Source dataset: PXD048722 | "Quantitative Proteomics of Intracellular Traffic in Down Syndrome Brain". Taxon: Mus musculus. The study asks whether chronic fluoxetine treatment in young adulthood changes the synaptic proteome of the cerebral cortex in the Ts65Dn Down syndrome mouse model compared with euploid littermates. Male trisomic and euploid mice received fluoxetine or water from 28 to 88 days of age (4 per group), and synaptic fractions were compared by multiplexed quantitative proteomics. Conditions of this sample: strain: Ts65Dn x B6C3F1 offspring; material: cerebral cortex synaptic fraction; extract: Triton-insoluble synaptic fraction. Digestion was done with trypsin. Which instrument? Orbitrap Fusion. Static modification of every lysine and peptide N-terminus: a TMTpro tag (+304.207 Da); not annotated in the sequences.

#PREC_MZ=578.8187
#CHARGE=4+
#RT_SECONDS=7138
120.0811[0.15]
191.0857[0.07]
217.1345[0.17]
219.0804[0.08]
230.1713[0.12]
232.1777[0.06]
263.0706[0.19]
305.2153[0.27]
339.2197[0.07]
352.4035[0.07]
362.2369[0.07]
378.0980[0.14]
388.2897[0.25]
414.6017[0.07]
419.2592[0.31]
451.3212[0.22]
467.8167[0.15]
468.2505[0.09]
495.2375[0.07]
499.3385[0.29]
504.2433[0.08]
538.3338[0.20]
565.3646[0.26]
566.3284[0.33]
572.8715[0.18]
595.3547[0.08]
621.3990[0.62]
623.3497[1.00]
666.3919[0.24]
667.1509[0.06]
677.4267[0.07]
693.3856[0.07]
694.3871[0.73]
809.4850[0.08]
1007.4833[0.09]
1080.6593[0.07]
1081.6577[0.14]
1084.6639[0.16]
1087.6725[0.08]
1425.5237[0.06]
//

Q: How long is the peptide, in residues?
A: Residues: 13.

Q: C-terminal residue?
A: K = lysine.

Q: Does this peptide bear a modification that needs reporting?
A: Yes, report oxidation on M6.

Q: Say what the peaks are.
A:
623.3497  b4
694.3871  b5
621.3990  y5++
566.3284  b3
419.2592  b2
499.3385  y3++
305.2153  cleaved tag
565.3646  y2
666.3919  a5
451.3212  y1
538.3338  a3
263.0706  M(ox)D internal
572.8715  y4++
120.0811  F immonium
378.0980  M(ox)DD internal
1007.4833  b8-CH4SO
219.0804  AM(ox) internal
595.3547  a4
362.2369  b1
191.0857  AM(ox)-CO internal
414.6017  y5+++

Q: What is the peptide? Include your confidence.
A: GGFGAM(ox)DDPFKNK, 0.99

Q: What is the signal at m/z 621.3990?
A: The peak at m/z 621.3990 is the ion y5++, which here means the last 5 residues (PFKNK), charge 2+.